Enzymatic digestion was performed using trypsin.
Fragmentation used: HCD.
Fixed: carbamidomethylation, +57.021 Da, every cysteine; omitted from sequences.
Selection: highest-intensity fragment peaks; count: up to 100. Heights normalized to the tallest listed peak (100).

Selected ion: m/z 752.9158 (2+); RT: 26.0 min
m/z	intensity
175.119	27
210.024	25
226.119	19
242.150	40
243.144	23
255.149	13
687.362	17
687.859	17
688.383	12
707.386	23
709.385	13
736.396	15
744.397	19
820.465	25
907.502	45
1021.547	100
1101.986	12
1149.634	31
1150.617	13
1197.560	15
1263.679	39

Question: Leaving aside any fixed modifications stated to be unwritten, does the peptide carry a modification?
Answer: None to report.

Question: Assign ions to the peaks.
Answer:
- y1 +R, 175.119
- y6, 707.386
- y7 +L, 820.465
- y8 +S, 907.502
- y9 +N, 1021.547
- y10 +K, 1149.634
- y11 +N, 1263.679
- b2 +LQ, 242.150
- y12-H2O++, 687.362
- y12-NH3++, 687.859
- parent-NH3++, 744.397
- int NK, 243.144

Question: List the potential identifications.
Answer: LQNKNSLTNFAVR [0.99]

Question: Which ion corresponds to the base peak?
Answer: What appears at m/z 1021.547 is y9, namely the last 9 residues (NSLTNFAVR), charge 1+.